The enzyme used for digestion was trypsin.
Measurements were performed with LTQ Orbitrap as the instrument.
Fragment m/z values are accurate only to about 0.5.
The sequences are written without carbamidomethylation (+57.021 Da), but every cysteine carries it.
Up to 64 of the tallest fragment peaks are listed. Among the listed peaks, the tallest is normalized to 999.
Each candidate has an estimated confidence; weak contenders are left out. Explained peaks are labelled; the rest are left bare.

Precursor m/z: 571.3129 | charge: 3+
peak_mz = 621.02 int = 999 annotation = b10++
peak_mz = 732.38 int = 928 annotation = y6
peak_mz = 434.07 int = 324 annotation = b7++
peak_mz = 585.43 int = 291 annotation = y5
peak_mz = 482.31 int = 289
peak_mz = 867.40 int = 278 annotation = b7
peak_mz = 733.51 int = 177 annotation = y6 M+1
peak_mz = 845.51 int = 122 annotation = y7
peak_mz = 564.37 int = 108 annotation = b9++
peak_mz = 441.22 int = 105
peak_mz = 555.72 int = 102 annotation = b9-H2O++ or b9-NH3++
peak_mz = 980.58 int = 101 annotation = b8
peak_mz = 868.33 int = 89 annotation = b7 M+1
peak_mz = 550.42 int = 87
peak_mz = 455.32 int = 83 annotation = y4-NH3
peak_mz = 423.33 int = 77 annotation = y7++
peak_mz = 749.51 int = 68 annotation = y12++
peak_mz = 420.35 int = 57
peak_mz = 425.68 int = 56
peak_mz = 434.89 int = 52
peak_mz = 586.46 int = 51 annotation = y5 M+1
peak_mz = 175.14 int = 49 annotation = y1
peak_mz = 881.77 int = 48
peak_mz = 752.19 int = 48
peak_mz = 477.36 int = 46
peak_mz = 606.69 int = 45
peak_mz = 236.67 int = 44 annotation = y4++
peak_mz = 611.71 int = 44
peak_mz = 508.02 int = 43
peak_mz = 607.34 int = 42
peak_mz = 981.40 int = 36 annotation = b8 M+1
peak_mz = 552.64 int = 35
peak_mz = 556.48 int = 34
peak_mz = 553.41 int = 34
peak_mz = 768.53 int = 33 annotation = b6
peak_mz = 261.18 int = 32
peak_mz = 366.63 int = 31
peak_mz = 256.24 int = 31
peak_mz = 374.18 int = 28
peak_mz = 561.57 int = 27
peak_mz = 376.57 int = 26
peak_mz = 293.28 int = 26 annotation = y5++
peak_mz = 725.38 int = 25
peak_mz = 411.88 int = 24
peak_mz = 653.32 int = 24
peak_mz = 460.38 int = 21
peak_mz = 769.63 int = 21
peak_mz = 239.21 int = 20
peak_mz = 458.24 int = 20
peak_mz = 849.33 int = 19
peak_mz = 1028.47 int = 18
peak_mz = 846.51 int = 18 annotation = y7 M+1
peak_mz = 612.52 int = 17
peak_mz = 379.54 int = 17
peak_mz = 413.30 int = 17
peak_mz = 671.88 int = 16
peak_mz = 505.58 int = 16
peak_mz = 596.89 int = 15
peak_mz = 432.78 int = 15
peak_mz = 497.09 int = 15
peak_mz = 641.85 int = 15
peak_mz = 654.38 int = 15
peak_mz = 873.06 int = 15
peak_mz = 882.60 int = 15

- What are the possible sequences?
  DVRWPNVIFLPAER
Confidence: 99%